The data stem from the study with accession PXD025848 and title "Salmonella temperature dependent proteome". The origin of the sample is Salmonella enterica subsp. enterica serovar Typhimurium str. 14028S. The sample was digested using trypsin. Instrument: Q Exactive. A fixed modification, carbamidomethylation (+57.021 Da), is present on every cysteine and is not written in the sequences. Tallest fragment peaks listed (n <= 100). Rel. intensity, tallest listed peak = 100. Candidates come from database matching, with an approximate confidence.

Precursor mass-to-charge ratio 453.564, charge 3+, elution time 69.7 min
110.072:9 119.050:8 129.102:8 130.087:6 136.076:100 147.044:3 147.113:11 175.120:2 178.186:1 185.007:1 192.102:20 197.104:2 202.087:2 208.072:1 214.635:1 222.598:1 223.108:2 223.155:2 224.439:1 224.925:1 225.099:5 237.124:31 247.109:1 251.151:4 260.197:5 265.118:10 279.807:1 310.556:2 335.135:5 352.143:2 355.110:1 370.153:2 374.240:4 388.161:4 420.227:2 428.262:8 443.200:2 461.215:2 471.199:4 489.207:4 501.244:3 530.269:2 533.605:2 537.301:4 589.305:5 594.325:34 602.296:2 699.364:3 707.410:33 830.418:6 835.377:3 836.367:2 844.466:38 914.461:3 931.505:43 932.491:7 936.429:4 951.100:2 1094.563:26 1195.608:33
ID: YTYSHLGYNLK 99%
Modifications: none
Elemental formula: C64H91N15O18
Monoisotopic mass: 1357.6667 Da
Share of listed intensity explained: 80%
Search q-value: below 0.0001
Neutral mass: 1357.670 Da
Peak assignments:
147.11 → y1 +K
260.20 → y2 +L
374.24 → y3 +N
537.30 → y4 +Y
594.33 → y5 +G
707.41 → y6 +L
844.47 → y7 +H
931.51 → y8 +S
1094.56 → y9 +Y
1195.61 → y10 +T
265.12 → b2 +YT
129.10 → y1-H2O
130.09 → y1-NH3
589.31 → y10-H2O++
247.11 → b2-H2O
237.12 → a2
197.10 → internal SH-CO
223.16 → internal HL-CO
225.10 → internal SH
251.15 → internal HL
335.14 → internal GYN
370.15 → internal YSH-H2O
388.16 → internal YSH
489.21 → internal TYSH
501.24 → internal YSHL
110.07 → imm. H
136.08 → imm. Y